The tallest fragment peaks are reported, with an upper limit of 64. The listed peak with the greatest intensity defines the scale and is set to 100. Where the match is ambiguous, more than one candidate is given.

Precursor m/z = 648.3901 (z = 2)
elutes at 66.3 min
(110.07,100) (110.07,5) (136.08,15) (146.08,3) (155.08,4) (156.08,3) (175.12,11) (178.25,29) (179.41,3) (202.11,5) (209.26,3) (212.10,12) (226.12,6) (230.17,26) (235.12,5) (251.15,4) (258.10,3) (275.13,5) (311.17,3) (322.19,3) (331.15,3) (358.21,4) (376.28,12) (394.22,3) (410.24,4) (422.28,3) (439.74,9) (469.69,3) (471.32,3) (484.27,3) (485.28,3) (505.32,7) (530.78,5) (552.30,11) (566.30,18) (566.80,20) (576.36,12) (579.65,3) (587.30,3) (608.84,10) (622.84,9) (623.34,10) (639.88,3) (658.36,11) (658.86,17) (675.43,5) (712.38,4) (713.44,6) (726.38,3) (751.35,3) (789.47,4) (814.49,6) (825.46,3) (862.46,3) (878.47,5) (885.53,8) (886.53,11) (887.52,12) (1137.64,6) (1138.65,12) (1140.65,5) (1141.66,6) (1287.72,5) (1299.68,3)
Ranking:
#1 [+229.1629]-LQIETAHVR [very strong, 99%]
Elemental formula: C54[13C]4H99N16[15N]O16
Theoretical neutral mass: 1294.7560 Da
Matched intensity: 32%
Protein match: Uncharacterized protein (Dhaf_4507, B8FWL0)
Position in protein: 125-133
Precursor neutral mass: 1294.766 Da
Stretches of unproven order: L1-Q2, H7-V8
Fragment assignments: y1+ +R (175.12), y6+ (712.38), y7+ +I (825.46), b2+ +[+229.1629]-LQ (471.32), b4+ +IE (713.44), b5+ +T (814.49), b6+ +A (885.53), y3-NH3+ (394.22), p-NH3++ (639.88), imm(H) (110.07), intact tag (230.17)

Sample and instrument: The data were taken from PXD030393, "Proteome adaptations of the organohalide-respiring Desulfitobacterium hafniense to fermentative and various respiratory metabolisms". The sample originates from Desulfitobacterium hafniense DCB-2. Cell pellets sonicated, SDS-solubilised, FASP digestion with Lys-C/trypsin, TMT10plex labelling, pooled, OFF-Gel fractionation into 12 fractions; nano RP C18 LC on Orbitrap Fusion Lumos, top-speed DDA with HCD. Experimental condition: strain: DCB-2; material: cells; extract: OFF-Gel peptide fraction; fraction: 10. Proteolytic enzyme: trypsin. Run on Orbitrap Fusion Lumos, fragmented with HCD.